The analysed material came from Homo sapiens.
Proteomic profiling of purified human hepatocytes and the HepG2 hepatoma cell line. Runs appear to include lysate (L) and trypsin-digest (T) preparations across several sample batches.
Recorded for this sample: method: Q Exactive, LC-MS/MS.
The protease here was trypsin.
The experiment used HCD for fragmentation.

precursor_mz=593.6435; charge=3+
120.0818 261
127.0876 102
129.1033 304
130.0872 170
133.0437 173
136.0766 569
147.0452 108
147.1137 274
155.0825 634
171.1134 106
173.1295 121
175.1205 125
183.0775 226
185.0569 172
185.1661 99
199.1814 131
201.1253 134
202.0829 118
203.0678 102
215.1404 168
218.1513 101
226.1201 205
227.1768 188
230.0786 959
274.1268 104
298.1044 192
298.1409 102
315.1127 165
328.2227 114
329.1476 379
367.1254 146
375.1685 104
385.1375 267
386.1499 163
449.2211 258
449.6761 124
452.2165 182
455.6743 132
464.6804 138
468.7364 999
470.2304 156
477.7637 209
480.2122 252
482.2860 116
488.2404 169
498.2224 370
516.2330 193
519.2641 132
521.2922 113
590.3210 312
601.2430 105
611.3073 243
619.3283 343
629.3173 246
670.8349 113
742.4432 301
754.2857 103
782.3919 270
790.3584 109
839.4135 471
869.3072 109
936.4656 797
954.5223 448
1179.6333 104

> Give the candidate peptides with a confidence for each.
EAN[Deamidated]SIIITPGYGLC[Carbamidomethyl]AAK - 0.99

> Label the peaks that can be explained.
internal-PG-28 = 127.0876 | y1-18 = 129.1033 | y1-17 = 130.0872 | C(cam) immonium = 133.0437 | Y immonium = 136.0766 | y1 = 147.1137 | internal-PG = 155.0825 | internal-GL = 171.1134 | b2-18 = 183.0775 | internal-N[Deamidated]S-18 = 185.0569 | internal-II-28 = 199.1814 | y2-17 = 201.1253 | internal-N[Deamidated]S = 203.0678 | internal-IT = 215.1404 | y2 = 218.1513 | internal-II = 227.1768 | b3-18 = 298.1044 | internal-IIT = 328.2227 | internal-PGYG = 375.1685 | b4-18 = 385.1375 | y4 = 449.2211 | y9^2+ = 468.7364 | a5 = 488.2404 | b5-18 = 498.2224 | b5 = 516.2330 | y10^2+ = 519.2641 | b6-18 = 611.3073 | y6 = 619.3283 | b6 = 629.3173 | y7 = 782.3919 | y8 = 839.4135 | y9 = 936.4656

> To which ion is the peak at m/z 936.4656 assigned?
It is y9 at m/z 936.4656: the last 9 residues (PGYGLCAAK), charge 1+.